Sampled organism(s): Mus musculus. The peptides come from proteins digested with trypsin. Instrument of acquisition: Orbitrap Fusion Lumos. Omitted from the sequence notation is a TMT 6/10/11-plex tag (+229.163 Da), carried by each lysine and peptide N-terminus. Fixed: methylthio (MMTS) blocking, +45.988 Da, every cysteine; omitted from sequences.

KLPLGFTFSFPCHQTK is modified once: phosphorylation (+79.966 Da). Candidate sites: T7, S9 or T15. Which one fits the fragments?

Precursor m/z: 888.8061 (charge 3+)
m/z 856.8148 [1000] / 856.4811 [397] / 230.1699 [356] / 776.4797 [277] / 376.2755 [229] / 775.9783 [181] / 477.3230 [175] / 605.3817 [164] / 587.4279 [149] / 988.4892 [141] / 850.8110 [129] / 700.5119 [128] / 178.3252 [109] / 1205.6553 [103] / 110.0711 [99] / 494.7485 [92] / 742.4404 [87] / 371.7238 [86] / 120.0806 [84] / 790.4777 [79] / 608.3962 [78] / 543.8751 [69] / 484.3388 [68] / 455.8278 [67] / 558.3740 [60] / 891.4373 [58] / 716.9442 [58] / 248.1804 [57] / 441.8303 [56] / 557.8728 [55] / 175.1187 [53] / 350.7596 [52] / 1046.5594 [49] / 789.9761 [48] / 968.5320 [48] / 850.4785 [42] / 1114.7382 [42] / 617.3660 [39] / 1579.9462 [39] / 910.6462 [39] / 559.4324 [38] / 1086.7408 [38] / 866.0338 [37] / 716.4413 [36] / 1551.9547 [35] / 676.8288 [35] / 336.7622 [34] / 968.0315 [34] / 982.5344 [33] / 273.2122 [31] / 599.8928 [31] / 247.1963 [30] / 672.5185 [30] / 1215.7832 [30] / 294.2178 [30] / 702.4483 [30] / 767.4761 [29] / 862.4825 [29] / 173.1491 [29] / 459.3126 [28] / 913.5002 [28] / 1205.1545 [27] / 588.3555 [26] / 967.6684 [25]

A modification at S9 accounts for b7(2+) at 608.3962 and b7 at 1215.7832, whereas one at T7 does not. Localization to S9 is in line with y2 at 477.3230, y3 at 605.3817 and y6 at 988.4892; localization to T15 is not. The modified residue is S9: KLPLGFTFS[Phospho]FPCHQTK.

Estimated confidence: very high, 99%
Annotated peaks: 230.1699 = cleaved tag, 376.2755 = y1, 477.3230 = y2, 605.3817 = y3, 587.4279 = b1, 988.4892 = y6, 700.5119 = b2, 110.0711 = immonium H, 494.7485 = y6(2+), 742.4404 = y4, 371.7238 = y4(2+), 120.0806 = immonium F, 790.4777 = b10-H3PO4(2+) M+1, 608.3962 = b7(2+), 484.3388 = b5(2+), 455.8278 = b4(2+), 558.3740 = b6(2+) M+1, 891.4373 = y5, 716.9442 = b9-H3PO4(2+) M+1, 557.8728 = b6(2+), 350.7596 = b2(2+), 789.9761 = b10-H3PO4(2+), 1114.7382 = b6, 910.6462 = b4, 559.4324 = a1, 1086.7408 = a6, 716.4413 = b9-H3PO4(2+), 672.5185 = a2, 1215.7832 = b7, 294.2178 = b1(2+), 459.3126 = y2-H2O, 588.3555 = y3-NH3, 967.6684 = b5